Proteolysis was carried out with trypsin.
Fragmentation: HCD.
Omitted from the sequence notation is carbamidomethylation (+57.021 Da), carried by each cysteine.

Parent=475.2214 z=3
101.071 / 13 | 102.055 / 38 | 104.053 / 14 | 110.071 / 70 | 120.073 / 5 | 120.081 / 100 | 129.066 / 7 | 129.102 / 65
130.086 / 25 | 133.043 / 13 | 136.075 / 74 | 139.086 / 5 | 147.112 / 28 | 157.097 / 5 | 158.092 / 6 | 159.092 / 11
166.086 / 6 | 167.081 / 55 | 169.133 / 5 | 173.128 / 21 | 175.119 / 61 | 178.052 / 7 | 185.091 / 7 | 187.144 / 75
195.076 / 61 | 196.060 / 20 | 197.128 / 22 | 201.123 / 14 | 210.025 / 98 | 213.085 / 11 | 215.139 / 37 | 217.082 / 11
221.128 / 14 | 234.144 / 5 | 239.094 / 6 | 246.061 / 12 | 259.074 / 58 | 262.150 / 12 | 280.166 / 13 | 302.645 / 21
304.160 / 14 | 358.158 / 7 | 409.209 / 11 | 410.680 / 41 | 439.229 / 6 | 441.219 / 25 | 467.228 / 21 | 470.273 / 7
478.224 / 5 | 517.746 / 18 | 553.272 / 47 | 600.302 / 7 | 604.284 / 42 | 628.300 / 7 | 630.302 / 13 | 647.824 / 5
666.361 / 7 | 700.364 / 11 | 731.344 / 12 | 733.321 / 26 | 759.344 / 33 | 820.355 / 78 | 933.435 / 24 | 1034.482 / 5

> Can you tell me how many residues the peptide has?
Number of residues: 11.

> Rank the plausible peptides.
EM[+15.9949]LTLSEYHER
Reliability: near certain, 99%
Other contenders: none

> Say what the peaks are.
a1 (102.06), immonium M (104.05), immonium H (110.07), immonium Y (136.08), y1-17 (158.09), y1 (175.12), b2-64 (213.09), b2-18 (259.07), y4^2 (302.65), y2 (304.16), y5-18^2 (358.16), y6^2 (410.68), y3 (441.22), y7^2 (467.23), y8^2 (517.75), y4 (604.28), y5 (733.32), y6 (820.36), y7 (933.44), y8 (1034.48)

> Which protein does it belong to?
Sperm-associated antigen 4 protein (SPAG4, Q9NPE6), residues 198 to 208.

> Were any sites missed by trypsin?
Missed sites: 0.

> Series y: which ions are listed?
y1, y2, y3, y4, y5, y6, y7 and y8.

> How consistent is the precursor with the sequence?
Calculation gives m/z 475.2223, hence an error of -1.8 ppm.